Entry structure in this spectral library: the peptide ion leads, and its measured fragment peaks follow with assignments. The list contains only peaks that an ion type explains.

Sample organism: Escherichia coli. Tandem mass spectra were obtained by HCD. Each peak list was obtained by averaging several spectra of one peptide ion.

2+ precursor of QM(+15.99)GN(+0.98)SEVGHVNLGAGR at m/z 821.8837
158.092  12 "y1-NH3"
167.093  10 "internal-GH-CO"
175.119  33 "y1"
195.091  7 "internal-GH"
199.071  9 "internal-SE-H2O"
212.103  13 "b2-CH4SO"
215.113  10 "y2-NH3"
217.081  8 "internal-SE"
232.141  17 "y2"
259.074  34 "b2-NH3"
276.101  9 "b2"
303.177  12 "y3"
316.097  13 "b3-NH3"
343.168  9 "y4-NH3"
360.198  49 "y4"
408.197  9 "internal-GHVN"
412.226  7 "y8(2+)"
430.139  15 "b4-H2O"
431.128  12 "b4-NH3"
440.741  9 "y9(2+)"
473.282  24 "y5"
490.275  8 "y10(2+)"
570.299  9 "y6-NH3"
587.327  66 "y6"
598.309  26 "y12(2+)"
684.337  7 "y14(2+)"
684.835  8 "y14(2+) M+1"
686.394  51 "y7"
812.870  21 "prec-H2O(2+)"
813.373  33 "prec-NH3(2+)"
880.472  100 "y9"
979.544  37 "y10"
1108.584  13 "y11"
1195.614  48 "y12"
1310.646  11 "y13"
1367.667  28 "y14"
Match confidence: confident

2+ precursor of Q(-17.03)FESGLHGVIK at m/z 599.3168
84.045  18 "a1"
84.081  14 "immonium K-NH3"
86.097  100 "immonium L/I"
102.055  13 "immonium E"
110.072  14 "immonium H"
120.081  34 "immonium F"
129.102  20 "y1-H2O"
130.086  12 "y1-NH3"
147.113  21 "y1"
231.113  11 "a2"
259.108  5 "b2"
260.197  5 "y2"
416.287  6 "y4"
553.346  6 "y5"
810.486  4 "y8"
938.436  5 "b9"
Match confidence: confident

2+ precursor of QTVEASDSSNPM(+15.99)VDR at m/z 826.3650
175.120  39 "y1"
212.103  54 "b2-H2O"
229.118  35 "internal-VE"
230.114  71 "b2"
311.172  54 "b3-H2O"
312.154  31 "b3-NH3"
441.199  54 "b4-NH3"
633.300  81 "y5"
817.360  100 "prec-H2O(2+)"
921.406  62 "y8"
1036.435  49 "y9"
1059.465  53 "y10-CH4SO"
1123.465  92 "y10"
1130.495  42 "y11-CH4SO"
1194.499  83 "y11"
1259.549  31 "y12-CH4SO"
1323.549  63 "y12"
1422.599  38 "y13"
Match confidence: confident

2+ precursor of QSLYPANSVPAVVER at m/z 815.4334
101.071  24 "a1"
102.055  11 "immonium E"
112.087  6 "immonium R-NH3"
136.076  66 "immonium Y"
141.103  8 "internal-PA-CO"
143.118  6 "internal-AV-CO"
169.097  14 "internal-PA"
171.113  5 "internal-AV"
173.129  6 "internal-SL-CO"
175.119  41 "y1"
187.109  6 "internal-SV"
188.104  8 "a2"
197.129  7 "internal-VP"
198.087  23 "b2-H2O"
199.072  6 "b2-NH3"
201.124  8 "internal-SL"
216.098  35 "b2"
283.141  13 "internal-PAN"
311.172  42 "b3-H2O"
312.157  6 "b3-NH3"
329.182  42 "b3"
370.173  9 "internal-PANS"
474.236  6 "b4-H2O"
653.362  10 "y6-NH3"
670.389  44 "y6"
769.458  8 "y7"
856.493  14 "y8"
970.535  13 "y9"
1041.567  13 "y10"
1121.604  6 "y11-NH3"
1138.621  100 "y11"
1301.688  14 "y12"
Match confidence: confident